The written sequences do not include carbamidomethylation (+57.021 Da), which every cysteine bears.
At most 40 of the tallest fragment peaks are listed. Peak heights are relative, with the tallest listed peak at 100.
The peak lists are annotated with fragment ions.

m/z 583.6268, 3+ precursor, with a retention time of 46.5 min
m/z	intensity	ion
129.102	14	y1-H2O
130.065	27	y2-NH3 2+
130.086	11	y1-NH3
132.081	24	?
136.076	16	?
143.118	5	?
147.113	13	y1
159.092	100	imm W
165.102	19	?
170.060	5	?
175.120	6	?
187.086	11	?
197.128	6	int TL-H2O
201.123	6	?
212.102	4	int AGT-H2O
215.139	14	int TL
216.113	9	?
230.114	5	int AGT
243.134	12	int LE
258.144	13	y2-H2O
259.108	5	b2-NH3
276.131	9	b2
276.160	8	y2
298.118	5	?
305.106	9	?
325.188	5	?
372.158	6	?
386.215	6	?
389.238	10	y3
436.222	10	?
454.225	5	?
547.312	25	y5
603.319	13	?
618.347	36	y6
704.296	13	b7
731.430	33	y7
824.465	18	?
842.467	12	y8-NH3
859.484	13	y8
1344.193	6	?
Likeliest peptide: FQGGEQGWQLAGTLEK
Estimated probability: 99%
Modifications: none; Molecular formula: C78H117N21O25; Mass error: +3.2 ppm; Backbone bonds with an ion: 9 of 15; Protein: Actin-related protein 2/3 complex subunit (SMACR_04839, A0A8S8ZTJ1); Location: 277-292; Precursor neutral mass: 1747.859 Da

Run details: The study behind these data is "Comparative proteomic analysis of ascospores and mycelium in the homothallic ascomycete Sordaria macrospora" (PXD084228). Sample from Sordaria macrospora. Sample details: genotype: wild type; medium: SWG medium. The enzyme used for digestion was trypsin. Fragmentation by HCD; spectra measured on Q Exactive HF.